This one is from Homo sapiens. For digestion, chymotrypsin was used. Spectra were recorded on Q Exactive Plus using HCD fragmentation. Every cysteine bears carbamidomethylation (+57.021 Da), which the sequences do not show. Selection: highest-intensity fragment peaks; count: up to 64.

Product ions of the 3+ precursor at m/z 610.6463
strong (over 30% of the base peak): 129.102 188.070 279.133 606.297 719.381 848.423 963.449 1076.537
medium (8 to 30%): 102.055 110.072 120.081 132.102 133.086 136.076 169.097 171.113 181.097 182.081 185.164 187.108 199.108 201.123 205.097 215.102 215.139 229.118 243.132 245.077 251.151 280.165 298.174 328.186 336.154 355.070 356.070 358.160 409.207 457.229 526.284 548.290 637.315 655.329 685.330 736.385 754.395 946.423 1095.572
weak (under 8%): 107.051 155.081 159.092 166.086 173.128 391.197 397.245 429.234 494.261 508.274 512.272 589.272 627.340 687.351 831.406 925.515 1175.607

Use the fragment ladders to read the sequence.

A precursor at m/z 610.6463 with charge 3+ means a neutral mass of 1828.917 Da.

y-ion ladder, read starting at the C-terminus, from H2O plus a proton (19.018):
y1 182.081: +163.063 = Y
y2 279.133: +97.052 = P
y3 336.154: +57.021 = G
y5 606.297: +270.143 = tentatively N + R, order unknown
y6 719.381: +113.084 = L/I
y7 848.423: +129.042 = E
y8 963.449: +115.026 = D
y9 1076.537: +113.088 = L/I
y10 1175.607: +99.070 = V
Mass difference, last y ion to MH+: 654.32 = a gap that this step does not resolve

Start at 1.007 (a proton) and follow the b series from the N-terminus:
b2 215.102: +214.095 = tentatively D + V, order unknown
b3 328.186: +113.084 = L/I
b4 457.229: +129.043 = E
b6 655.329: +198.100 = tentatively P + T, order unknown
b7 754.395: +99.066 = V

What the steps support is [gap 214.095]LE[gap 198.100]VLDEL[gap 270.143]GPY; they leave the rest open. Any L could be I.

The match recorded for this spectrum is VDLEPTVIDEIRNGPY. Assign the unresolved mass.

214.095: VD, 214.095 by calculation
198.100: PT, 198.100 by calculation
270.143: RN, 270.144 by calculation
Peptide mass: 1828.921 Da (calculated).

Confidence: 99%
Fragment assignments:
102.06  imm E
136.08  imm Y
155.08  int(GP)
171.11  int(PT-CO)
173.13  int(TV-CO)
181.10  int(PT-H2O)
182.08  y1
187.11  a2
199.11  int(PT)
201.12  int(TV)
215.10  b2
215.14  int(LE-CO)
229.12  int(DL)
243.13  int(LE)
245.08  int(DE)
279.13  y2
280.17  int(PTV-H2O)
298.17  int(PTV)
328.19  b3
336.15  y3
358.16  int(DLE)
429.23  a4
457.23  b4
526.28  int(PTVID)
589.27  y5-NH3
606.30  y5
637.32  b6-H2O
655.33  b6
687.35  y12²⁺
719.38  y6
736.39  b7-H2O
754.40  b7
848.42  y7
946.42  y8-NH3
963.45  y8
1076.54  y9
1175.61  y10